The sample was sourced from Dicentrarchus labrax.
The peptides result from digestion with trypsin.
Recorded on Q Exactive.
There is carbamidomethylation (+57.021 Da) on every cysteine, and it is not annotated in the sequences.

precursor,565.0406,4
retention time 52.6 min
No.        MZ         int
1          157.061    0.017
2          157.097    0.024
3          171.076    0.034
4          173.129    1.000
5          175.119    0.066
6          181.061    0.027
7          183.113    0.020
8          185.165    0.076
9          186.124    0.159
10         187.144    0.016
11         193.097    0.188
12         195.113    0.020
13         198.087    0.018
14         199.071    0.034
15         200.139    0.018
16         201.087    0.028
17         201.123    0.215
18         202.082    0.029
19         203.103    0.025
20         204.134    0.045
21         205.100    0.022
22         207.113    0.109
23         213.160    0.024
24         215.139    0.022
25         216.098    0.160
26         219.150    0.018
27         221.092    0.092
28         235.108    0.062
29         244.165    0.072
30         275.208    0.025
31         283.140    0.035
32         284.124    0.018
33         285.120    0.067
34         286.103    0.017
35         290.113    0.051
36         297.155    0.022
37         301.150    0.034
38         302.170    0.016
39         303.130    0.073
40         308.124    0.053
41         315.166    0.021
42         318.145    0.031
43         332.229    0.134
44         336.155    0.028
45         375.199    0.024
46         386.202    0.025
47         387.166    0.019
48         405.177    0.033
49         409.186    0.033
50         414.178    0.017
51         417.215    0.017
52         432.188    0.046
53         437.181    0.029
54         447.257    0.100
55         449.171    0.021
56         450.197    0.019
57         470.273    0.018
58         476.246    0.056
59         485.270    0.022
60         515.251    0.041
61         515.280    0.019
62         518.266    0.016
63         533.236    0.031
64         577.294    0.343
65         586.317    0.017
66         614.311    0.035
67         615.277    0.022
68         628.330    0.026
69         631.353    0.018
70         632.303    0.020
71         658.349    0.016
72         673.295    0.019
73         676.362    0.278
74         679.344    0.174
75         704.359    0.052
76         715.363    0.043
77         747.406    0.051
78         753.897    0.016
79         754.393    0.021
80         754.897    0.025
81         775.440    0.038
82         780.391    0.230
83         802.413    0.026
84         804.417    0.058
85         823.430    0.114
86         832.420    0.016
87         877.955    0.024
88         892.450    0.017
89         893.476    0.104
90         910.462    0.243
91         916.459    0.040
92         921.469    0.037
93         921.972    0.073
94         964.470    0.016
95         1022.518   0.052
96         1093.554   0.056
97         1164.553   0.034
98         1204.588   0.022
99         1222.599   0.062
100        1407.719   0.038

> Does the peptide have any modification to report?
No, none.

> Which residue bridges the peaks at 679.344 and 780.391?
The spacing comes out at 101.047. That corresponds to threonine (T), residue mass 101.048.

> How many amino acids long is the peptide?
21 amino acid residues.

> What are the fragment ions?
y2	275.208
y3	332.229
y4	447.257
y6	679.344
y7	780.391
y8	893.476
y9	1022.518
y10	1093.554
y11	1222.599
y13	1407.719
y13^2	704.359
y14^2	753.897
y15^2	804.417
y16^2	877.955
y17^2	921.469
b2	201.123
b3	302.170
y11-H2O	1204.588
b2-H2O	183.113
b6-H2O	632.303
b8-H2O	832.420
a2	173.129
int. TNS-H2O	285.120
int. VTN-H2O	297.155
int. DGK	301.150
int. TNS	303.130
int. VTN	315.166
int. SFT-H2O	318.145
int. SFT	336.155
int. GKEA	386.202
int. MDGK	432.188
int. TTMD	449.171
int. TNSF	450.197
y14^2 M+1	754.393
y14^2 M+2	754.897
y17^2 M+1	921.972

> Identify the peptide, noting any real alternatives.
TVTNSFTVGKEAEITTMDGKK
Reliability: 99%
Close rivals: none found
Probably mixed in: GYSFVTTAER (2+, m/z 565.78): y1 175.119, b2 221.092, b3 308.124, y3 375.199, y4 476.246, y5 577.294, y6 676.362, y7 823.430, y8 910.462